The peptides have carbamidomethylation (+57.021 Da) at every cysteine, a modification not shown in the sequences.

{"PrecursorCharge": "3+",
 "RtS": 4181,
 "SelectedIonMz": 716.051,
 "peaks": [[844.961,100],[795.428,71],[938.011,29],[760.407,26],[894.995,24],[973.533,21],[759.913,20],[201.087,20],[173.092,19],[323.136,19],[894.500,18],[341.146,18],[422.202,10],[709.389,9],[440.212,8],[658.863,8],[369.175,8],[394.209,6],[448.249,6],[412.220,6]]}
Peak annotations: 448.249 y4, 658.863 y11 2+, 709.389 y12 2+ +T, 759.913 y13 2+ +T, 795.428 y14 2+ +A, 844.961 y15 2+ +V, 894.500 y16 2+ +V, 938.011 y17 2+ +S, 973.533 y18 2+ +A, 201.087 b2 +EA, 341.146 b4-H2O, 440.212 b5-H2O, 173.092 a2, 894.995 y16 2+ isotope
Top hit: EAASVVATTLEEIRVEVSSR
ID confidence: high, 90%
PTMs: none; Molecular formula: C90H156N26O34; Calculated mass: 2145.1277 Da; Explained intensity: 83%; Bonds covered: 9 of 19; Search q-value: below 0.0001; Species: Caulobacter vibrioides; Measured neutral mass: 2145.131 Da

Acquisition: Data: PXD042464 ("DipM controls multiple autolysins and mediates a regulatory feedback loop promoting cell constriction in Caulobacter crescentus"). Organism(s): Caulobacter vibrioides. The sample: strain: NA1000 derivative; material: cells; extract: anti-FLAG co-immunoprecipitation after formaldehyde crosslinking. The proteins had been digested by trypsin. Instrument and fragmentation method: Q Exactive Plus, HCD.